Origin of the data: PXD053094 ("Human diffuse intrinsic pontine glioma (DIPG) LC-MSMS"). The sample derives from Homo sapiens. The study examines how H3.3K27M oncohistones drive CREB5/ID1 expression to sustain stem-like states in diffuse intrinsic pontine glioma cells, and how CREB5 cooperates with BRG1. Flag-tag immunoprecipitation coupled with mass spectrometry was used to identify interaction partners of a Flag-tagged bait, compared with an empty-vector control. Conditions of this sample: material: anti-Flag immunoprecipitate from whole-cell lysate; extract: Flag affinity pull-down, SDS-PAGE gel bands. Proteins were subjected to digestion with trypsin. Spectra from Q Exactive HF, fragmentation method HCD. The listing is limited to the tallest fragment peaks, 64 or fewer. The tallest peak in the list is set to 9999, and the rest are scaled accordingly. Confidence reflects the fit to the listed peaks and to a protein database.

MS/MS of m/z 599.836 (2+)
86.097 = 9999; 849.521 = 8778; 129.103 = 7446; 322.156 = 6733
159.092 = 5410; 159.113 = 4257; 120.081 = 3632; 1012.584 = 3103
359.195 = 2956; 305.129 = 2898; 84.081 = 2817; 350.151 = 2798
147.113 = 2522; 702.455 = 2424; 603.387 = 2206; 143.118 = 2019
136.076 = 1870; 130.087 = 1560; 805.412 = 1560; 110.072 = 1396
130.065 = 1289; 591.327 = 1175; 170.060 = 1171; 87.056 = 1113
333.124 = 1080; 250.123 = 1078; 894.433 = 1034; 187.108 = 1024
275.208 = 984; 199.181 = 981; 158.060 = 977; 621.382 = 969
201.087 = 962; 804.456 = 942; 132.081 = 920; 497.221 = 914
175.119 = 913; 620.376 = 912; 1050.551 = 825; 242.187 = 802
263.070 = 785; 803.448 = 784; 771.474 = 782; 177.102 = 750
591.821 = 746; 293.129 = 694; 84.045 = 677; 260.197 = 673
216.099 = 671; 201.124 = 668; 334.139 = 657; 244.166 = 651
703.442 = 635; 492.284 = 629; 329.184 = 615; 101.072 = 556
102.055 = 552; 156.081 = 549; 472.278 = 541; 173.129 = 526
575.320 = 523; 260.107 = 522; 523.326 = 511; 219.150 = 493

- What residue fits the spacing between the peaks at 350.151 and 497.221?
  It works out to 147.070, which fits phenylalanine (F) (residue mass 147.068).

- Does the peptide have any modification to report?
  No, nothing to report.

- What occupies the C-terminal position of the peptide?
  K (lysine).

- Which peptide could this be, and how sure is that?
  {"WYFVSQLKK": "almost certain, 99%"}

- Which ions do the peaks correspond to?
  immonium Q-NH3 = 84.045, immonium K-NH3 = 84.081, immonium L/I = 86.097, immonium Q = 101.072, immonium F = 120.081, y1-H2O = 129.103, y1-NH3 = 130.087, immonium Y = 136.076, y1 = 147.113, immonium W = 159.092, int. VS-CO = 159.113, int. VS = 187.108, int. SQ = 216.099, int. LK = 242.187, y2 = 275.208, a2 = 322.156, int. SQL = 329.184, b2 = 350.151, b3 = 497.221, parent-NH3++ = 591.327, y5 = 603.387, y6 = 702.455, y7 = 849.521, y8 = 1012.584

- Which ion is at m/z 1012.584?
  At m/z 1012.584 the ion is y8, which denotes the last 8 residues (YFVSQLKK), charge 1+.

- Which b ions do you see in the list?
  b2 and b3.